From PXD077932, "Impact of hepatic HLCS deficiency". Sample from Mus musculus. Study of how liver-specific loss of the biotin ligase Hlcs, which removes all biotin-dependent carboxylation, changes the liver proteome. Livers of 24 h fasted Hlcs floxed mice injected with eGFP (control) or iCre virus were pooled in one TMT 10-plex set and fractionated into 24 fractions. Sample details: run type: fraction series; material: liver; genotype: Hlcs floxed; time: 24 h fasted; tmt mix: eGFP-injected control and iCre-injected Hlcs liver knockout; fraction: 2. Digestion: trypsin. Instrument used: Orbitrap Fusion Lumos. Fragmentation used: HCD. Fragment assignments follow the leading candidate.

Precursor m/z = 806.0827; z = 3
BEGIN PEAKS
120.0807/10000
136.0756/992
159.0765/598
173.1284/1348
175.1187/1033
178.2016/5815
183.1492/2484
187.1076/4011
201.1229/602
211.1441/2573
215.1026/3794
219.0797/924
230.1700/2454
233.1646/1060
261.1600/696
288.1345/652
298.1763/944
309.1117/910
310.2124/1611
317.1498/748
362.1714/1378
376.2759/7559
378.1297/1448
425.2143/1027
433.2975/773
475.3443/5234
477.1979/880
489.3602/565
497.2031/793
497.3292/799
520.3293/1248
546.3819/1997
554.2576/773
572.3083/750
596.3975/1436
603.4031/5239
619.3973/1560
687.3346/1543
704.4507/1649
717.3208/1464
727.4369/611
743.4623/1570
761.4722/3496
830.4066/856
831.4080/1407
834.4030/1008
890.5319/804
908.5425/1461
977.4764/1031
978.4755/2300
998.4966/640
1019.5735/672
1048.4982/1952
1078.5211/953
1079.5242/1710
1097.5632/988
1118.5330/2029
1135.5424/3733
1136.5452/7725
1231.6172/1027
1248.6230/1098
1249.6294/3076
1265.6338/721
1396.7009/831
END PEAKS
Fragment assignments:
120.0807	immonium F
173.1284	a2
201.1229	b2
230.1700	tag ion
298.1763	b3
310.2124	internal PIV
362.1714	internal VFD
376.2759	y1
378.1297	internal FDD
475.3443	y2
477.1979	internal VFDD
546.3819	y3
572.3083	internal PIVFD
603.4031	y4
687.3346	internal PIVFDD
704.4507	y5
743.4623	y6-H2O
761.4722	y6
890.5319	y7-H2O
908.5425	y7
1019.5735	y8-H2O
1248.6230	b11
1265.6338	y10-H2O
Proposed peptide: SLPIVFDDFVDMEFGTGAVK[+229.1629] (confidence 0.99)
Modified residues: a TMT 6/10/11-plex tag on K20 | Error: +1.1 ppm | Protein: Valine--tRNA ligase (Vars1, Q9Z1Q9) | Protein's organism: Mus musculus | Measured neutral mass: 2415.226 Da | Stretches of unproven order: S1-L2, I4-D11, M12-E13